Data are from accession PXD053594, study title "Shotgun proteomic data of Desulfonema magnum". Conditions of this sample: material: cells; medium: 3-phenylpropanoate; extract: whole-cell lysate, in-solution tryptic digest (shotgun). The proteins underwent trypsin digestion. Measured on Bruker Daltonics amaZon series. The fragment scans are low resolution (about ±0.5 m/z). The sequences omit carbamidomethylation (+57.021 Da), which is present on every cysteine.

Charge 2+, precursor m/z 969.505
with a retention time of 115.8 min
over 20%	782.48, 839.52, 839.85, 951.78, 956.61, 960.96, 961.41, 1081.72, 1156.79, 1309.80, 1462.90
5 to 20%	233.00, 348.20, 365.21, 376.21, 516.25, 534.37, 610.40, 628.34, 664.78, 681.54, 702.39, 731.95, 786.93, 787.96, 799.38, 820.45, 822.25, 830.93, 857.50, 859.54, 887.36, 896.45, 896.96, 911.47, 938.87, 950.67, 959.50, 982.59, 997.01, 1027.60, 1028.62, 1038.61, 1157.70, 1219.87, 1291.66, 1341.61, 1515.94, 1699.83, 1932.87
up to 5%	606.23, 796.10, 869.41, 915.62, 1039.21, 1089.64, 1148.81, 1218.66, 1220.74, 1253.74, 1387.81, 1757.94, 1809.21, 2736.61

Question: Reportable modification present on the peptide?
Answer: No, none to report.

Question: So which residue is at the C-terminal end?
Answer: It is lysine (K).

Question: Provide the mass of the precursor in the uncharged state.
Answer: 1936.995 Da, which is the difference m/z − 1.00728 multiplied by 2.

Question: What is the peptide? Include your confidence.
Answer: FLSQPFHVAETFTGTAGK [firm]

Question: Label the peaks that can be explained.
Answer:
y4 376.21
y6 +TG 534.37
y7 +F 681.54
y8 +T 782.48
y9 +E 911.47
y10 +A 982.59
y11 +V 1081.72
y12 +H 1218.66
y14 +PF 1462.90
y14^2 731.95
y15^2 +Q 796.10
y16^2 +S 839.85
b3 +FLS 348.20
b7 857.50
b8 +V 956.61
b9 +A 1027.60
b10 +E 1156.79
y6-H2O 516.25
y15-H2O^2 786.93
b6-H2O 702.39
b12-NH3 1387.81
b17^2 or y17^2 896.45
precursor-H2O^2 960.96
precursor-NH3^2 961.41
b10 iso1 1157.70